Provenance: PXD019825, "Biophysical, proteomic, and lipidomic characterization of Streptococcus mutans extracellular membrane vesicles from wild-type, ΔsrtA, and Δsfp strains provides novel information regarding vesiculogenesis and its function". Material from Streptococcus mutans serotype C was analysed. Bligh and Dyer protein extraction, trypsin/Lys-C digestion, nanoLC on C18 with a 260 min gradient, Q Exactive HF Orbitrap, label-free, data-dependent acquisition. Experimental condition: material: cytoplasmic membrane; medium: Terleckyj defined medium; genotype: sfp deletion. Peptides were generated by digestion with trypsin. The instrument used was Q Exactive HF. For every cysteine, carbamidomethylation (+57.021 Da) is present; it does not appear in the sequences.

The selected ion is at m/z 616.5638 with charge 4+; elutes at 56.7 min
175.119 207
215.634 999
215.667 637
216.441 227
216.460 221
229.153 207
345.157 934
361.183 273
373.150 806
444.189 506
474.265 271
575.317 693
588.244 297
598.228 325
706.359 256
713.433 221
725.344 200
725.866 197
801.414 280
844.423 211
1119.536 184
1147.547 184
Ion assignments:
- y1, 175.119
- y3, 361.183
- y4, 474.265
- y5, 575.317
- y6, 706.359
- b7, 713.433
Leading candidate: RIGATTIYVTHDQTEAMTLADR
Est. probability: 90%
Mods: none
Formula: C104H171N31O36S
Monoisotopic mass: 2462.2224 Da
Precursor error: +1.5 ppm
Backbone bonds with an ion: 6 of 21
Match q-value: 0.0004
Residues the ladder does not order: R1-I7, Y8-A16, A20-D21